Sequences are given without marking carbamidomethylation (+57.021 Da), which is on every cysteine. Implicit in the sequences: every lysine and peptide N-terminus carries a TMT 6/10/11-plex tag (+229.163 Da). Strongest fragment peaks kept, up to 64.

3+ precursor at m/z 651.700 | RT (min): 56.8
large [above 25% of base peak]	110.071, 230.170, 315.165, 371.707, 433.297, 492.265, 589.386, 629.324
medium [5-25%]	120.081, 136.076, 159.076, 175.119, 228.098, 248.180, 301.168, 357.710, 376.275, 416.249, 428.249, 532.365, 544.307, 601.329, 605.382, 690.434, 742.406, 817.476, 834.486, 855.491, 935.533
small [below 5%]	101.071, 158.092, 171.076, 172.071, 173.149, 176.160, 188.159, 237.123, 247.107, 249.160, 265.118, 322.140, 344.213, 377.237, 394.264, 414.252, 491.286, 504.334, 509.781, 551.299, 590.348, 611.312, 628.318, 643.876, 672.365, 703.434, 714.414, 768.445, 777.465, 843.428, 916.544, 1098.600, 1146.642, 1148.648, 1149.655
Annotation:
y1+ 376.275
y2+ 433.297
y3+ 532.365
y4+ 589.386
y5+ 690.434
y6+ 777.465
y7+ 834.486
y8+ 935.533
y9+ 1098.600
b1+ 377.237
b2+ 492.265
b3+ 629.324
b3++ 315.165
b4+ 742.406
b4++ 371.707
b5+ 855.491
b5++ 428.249
b6++ 509.781
b3-H2O+ 611.312
b7-H2O++ 551.299
a3+ 601.329
a4+ 714.414
internal-TG 159.076
internal-YT-CO 237.123
internal-YT-H2O 247.107
internal-YT 265.118
internal-YTG 322.140
internal-ILYT 491.286
immonium H 110.071
immonium F 120.081
immonium Y 136.076
cleaved tag 230.170
Likeliest peptide: FDHILYTGSTGVGK (0.99)
Molecular formula: C84[13C]8H143N19[15N]2O25
Calculated mass: 1952.0773 Da
Share of listed intensity explained: 81%
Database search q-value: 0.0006
Taxon: Homo sapiens

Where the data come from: The sample was taken from Homo sapiens. Experimental condition: run type: fraction series; material: corneal stroma tissue (surgical lenticule); clinical group: myopia; tmt channels: low myopia (3 pools) and high myopia (3 pools); fraction: fraction 14. Protein cleavage by trypsin. Spectra were recorded on Q Exactive using HCD fragmentation.